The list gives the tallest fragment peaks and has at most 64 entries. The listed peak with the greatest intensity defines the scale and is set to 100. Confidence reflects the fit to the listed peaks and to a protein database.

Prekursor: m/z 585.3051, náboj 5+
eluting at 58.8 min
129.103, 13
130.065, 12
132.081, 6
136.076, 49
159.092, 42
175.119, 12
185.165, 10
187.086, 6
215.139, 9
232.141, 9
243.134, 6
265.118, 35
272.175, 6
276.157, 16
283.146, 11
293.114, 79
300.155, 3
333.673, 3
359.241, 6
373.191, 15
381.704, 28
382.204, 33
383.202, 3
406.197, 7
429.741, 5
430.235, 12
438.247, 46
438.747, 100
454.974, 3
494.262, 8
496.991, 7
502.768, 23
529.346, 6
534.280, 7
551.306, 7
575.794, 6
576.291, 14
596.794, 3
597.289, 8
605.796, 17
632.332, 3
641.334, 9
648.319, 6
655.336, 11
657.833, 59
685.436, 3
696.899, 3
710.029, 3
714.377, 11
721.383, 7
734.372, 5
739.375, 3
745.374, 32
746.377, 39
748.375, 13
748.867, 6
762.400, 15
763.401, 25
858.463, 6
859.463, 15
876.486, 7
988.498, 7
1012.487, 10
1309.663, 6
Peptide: [Carbamidomethyl]-EIHSC[Carbamidomethyl]KVLEGVWIFYELPNYRGR (30%); alternatively EIHSC[Carbamidomethyl]K[Carbamidomethyl]VLEGVWIFYELPNYRGR (20%); alternatively EIH[Carbamidomethyl]SC[Carbamidomethyl]KVLEGVWIFYELPNYRGR (15%)
Localization is not certain.
Measured neutral mass: 2921.489 Da
Peaks accounted for (first sequence):
129.103, 13 "unknown"
130.065, 12 "unknown"
132.081, 6 "unknown"
136.076, 49 "imm(Y)"
159.092, 42 "imm(W)"
175.119, 12 "y1"
185.165, 10 "unknown"
187.086, 6 "unknown"
215.139, 9 "internal LE-CO"
232.141, 9 "y2"
243.134, 6 "internal LE"
265.118, 35 "internal YE-CO"
272.175, 6 "unknown"
276.157, 16 "y4++"
283.146, 11 "unknown"
293.114, 79 "internal YE"
300.155, 3 "b2"
333.673, 3 "unknown"
359.241, 6 "unknown"
373.191, 15 "y6-NH3++"
381.704, 28 "y6++"
382.204, 33 "unknown"
383.202, 3 "unknown"
406.197, 7 "internal YEL"
429.741, 5 "unknown"
430.235, 12 "unknown"
438.247, 46 "y7++"
438.747, 100 "unknown"
454.974, 3 "unknown"
494.262, 8 "unknown"
496.991, 7 "unknown"
502.768, 23 "y8++"
529.346, 6 "unknown"
534.280, 7 "y4-NH3"
551.306, 7 "y4"
575.794, 6 "unknown"
576.291, 14 "unknown"
596.794, 3 "b10-H2O++"
597.289, 8 "b10-NH3++"
605.796, 17 "b10++"
632.332, 3 "unknown"
641.334, 9 "unknown"
648.319, 6 "y5-NH3"
655.336, 11 "b11++"
657.833, 59 "y10++"
685.436, 3 "unknown"
696.899, 3 "unknown"
710.029, 3 "unknown"
714.377, 11 "y11++"
721.383, 7 "unknown"
734.372, 5 "unknown"
739.375, 3 "b12-H2O++"
745.374, 32 "y6-NH3"
746.377, 39 "unknown"
748.375, 13 "b12++"
748.867, 6 "unknown"
762.400, 15 "y6"
763.401, 25 "unknown"
858.463, 6 "y7-NH3"
859.463, 15 "unknown"
876.486, 7 "unknown"
988.498, 7 "unknown"
1012.487, 10 "unknown"
1309.663, 6 "b11"

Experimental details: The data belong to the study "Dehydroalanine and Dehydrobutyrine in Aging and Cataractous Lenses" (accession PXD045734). Biological source: Homo sapiens. The study quantifies dehydroalanine and dehydrobutyrine modifications on human lens proteins as a function of donor age and age-related nuclear cataract. Lenses from donors of different age groups, with or without cataract, were dissected into regions and fractionated by solubility before label-free proteomics. Experimental condition: material: lens fiber cells; extract: urea-insoluble fraction; lens region: outer nucleus. Digestion enzyme: trypsin. Instrument used: Q Exactive. Fragmentation used: HCD.